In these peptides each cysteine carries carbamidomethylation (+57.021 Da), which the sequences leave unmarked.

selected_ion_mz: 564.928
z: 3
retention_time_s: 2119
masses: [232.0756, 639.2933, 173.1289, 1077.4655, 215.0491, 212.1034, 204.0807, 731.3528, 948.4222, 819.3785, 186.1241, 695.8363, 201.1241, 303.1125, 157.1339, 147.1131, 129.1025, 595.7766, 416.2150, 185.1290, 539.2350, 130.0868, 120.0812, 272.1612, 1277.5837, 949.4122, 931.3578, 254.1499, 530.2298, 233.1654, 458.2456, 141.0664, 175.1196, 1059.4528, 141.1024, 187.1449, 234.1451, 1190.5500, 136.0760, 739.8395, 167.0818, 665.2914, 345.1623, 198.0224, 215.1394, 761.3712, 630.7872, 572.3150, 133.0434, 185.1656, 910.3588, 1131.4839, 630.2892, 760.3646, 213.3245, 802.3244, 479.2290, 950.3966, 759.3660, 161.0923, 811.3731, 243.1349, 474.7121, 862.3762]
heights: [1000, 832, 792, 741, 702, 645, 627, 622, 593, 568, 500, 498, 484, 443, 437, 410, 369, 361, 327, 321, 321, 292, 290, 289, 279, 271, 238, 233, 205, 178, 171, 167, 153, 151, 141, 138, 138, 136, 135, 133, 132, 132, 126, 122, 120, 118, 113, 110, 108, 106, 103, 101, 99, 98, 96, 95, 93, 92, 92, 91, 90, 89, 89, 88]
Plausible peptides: {"ACALSIEESCRPGDK": "99%"}
Modifications: only the fixed ones | Formula: C67H113N21O26S2 | Theoretical neutral mass: 1691.7607 Da | Bonds covered: 10 of 14 | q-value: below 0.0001 | Measured neutral mass: 1691.762 Da | Order not fixed by the main ion series: L4-S5, S9-C10, P12-D14
Annotated peaks:
b2	232.08
LS-28 internal	173.13
y9	1077.47
a2	204.08
y13^2	731.35
y8	948.42
y7	819.38
y12^2	695.84
LS internal	201.12
b3	303.11
AL-28 internal	157.13
y1	147.11
y1-18	129.10
y10^2	595.78
y4	416.22
AL internal	185.13
y9^2	539.24
y1-17	130.09
ALS internal	272.16
ALS-18 internal	254.15
y9-18^2	530.23
y9-18	1059.45
y10	1190.55
CAL internal	345.16
IE-28 internal	215.14
y11-17^2	630.79
y5	572.32
imm C(cam)	133.04
y14^2	811.37
IE internal	243.13
y8^2	474.71

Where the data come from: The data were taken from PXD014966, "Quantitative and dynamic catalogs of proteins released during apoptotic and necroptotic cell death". The origin of the sample is Homo sapiens. Sample conditions: time: 1 h; method: label-free. The peptides come from proteins digested with trypsin. Spectra were acquired by HCD fragmentation.